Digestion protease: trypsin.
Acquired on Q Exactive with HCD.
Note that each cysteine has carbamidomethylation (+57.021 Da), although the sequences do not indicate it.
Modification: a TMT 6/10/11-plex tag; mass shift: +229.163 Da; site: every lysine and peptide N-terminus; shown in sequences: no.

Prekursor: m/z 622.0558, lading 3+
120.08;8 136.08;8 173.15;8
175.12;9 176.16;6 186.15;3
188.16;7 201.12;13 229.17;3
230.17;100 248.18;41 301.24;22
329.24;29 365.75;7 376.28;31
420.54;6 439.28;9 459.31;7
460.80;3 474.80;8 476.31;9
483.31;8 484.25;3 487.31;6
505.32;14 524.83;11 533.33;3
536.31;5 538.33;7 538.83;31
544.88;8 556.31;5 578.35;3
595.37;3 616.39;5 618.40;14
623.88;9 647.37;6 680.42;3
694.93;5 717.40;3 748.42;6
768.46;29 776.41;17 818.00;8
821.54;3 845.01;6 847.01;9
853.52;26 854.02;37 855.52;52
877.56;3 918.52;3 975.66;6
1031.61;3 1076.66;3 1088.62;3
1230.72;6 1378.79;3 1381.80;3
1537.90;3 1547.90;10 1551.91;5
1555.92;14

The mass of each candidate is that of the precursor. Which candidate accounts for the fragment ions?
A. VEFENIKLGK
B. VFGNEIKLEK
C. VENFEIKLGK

B; VFGNEIKLEK. Counting the matched b and y ions gives 3 for A, 14 for B and 3 for C.

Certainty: 99%
Labelled peaks: 120.08 = F immonium; 230.17 = cleaved tag; 301.24 = a(1); 329.24 = b(1); 376.28 = y(1); 476.31 = b(2); 487.31 = y(2)-H2O; 505.32 = y(2); 533.33 = b(3); 544.88 = y(5)++; 616.39 = p-NH3+++; 618.40 = y(3); 623.88 = b(7)++; 647.37 = b(4); 680.42 = b(8)++; 694.93 = y(8)++; 748.42 = a(5); 768.46 = y(9)++; 776.41 = b(5); 975.66 = y(4)